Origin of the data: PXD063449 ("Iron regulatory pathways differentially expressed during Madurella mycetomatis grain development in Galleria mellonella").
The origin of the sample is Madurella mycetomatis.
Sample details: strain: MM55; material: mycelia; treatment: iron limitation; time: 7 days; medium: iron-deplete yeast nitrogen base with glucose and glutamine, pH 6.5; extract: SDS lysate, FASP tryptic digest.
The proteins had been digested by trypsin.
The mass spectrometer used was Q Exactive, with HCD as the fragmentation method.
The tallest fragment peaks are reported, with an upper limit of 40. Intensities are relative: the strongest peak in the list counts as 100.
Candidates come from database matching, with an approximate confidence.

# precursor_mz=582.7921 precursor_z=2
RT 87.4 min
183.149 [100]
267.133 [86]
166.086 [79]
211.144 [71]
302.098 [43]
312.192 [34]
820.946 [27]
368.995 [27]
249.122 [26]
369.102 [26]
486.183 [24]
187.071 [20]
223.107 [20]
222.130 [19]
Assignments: 166.09 is y1; 267.13 is y2; 187.07 is b2; 302.10 is b3; 249.12 is y2-H2O; 183.15 is internal LP-CO; 211.14 is internal LP; 312.19 is internal PIT
Best hit: ADDSSVLPITF
Conf.: leaning
Neutral mass: 1163.570 Da